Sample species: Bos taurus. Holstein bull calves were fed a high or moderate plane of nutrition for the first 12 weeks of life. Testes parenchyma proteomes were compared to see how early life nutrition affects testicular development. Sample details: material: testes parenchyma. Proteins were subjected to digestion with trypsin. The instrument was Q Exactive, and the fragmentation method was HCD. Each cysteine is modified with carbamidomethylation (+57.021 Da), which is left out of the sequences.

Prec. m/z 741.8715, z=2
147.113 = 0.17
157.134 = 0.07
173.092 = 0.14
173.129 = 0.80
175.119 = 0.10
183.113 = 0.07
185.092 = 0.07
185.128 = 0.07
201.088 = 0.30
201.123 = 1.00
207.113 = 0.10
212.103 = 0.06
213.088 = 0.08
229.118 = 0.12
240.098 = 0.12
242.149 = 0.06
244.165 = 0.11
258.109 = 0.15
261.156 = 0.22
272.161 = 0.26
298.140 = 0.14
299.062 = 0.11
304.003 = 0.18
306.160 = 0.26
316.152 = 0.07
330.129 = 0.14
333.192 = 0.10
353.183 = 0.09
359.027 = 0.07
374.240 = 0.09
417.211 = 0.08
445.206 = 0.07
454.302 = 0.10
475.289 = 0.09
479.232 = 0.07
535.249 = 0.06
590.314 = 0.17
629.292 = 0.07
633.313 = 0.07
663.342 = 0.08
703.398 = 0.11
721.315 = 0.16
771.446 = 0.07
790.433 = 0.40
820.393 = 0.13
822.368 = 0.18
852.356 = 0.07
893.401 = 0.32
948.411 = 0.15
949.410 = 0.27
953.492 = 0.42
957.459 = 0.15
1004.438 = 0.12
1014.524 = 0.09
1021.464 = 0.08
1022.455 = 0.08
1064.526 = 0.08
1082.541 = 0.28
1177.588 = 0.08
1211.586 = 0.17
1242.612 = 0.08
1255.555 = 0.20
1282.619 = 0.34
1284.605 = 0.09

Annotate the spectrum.
y1 +K (147.113) | y2 +N (261.156) | y3 +I (374.240) | y4 +T (475.289) | y5 +D (590.314) | y6 +L (703.398) | y7 +S (790.433) | y8 +Y (953.492) | y9 +E (1082.541) | y10 +E (1211.586) | y11 +A (1282.619) | b2 +SL (201.123) | b3 +A (272.161) | y9-H2O (1064.526) | b2-H2O (183.113) | a2 (173.129) | a3 (244.165) | internal LA-CO (157.134) | internal AE-CO (173.092) | internal LA (185.128) | internal AE (201.088) | internal LD (229.118) | internal SLD-H2O (298.140) | internal SLD (316.152) | internal AEE (330.129)

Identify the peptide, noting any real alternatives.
{"SLAEEYSLDTINK": 0.99}

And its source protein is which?
NEDD8-activating enzyme E1 regulatory subunit (NAE1, E1B8X4), residues 404 to 416.

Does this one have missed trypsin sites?
There are none.

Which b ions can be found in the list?
b2 and b3.

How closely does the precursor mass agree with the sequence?
The error is +2.4 ppm relative to the theoretical m/z of 741.8698.